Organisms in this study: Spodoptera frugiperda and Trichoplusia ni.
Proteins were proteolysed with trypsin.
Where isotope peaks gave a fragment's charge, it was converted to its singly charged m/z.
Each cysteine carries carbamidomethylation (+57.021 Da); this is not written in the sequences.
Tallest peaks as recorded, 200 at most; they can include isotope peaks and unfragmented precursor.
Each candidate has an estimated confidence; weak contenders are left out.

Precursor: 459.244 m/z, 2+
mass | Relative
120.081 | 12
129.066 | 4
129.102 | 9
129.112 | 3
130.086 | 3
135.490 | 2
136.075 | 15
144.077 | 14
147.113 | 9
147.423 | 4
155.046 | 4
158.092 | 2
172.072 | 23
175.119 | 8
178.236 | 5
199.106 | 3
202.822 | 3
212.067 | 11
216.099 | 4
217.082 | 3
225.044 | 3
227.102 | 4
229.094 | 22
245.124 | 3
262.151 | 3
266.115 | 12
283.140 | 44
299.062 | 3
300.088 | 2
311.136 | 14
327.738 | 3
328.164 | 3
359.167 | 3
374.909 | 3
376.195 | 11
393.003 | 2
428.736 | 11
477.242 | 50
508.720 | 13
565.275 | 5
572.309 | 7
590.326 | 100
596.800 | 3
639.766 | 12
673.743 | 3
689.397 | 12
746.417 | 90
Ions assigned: 175.12 y(1); 262.15 y(2); 376.20 y(3); 477.24 y(4); 590.33 y(5); 689.40 y(6); 746.42 y(7); 172.07 b(1); 229.09 b(2); 328.16 b(3); 158.09 y(1)-NH3; 245.12 y(2)-NH3; 359.17 y(3)-NH3; 212.07 b(2)-NH3; 311.14 b(3)-NH3; 144.08 a(1); 216.10 int TN; 129.11 immonium R
Rank 1: [+43.0058]-QGVLTNSR
Conf.: 80%
Lower-ranked matches: another sequence or form (prob. 20%)
Precursor neutral mass: 916.473 Da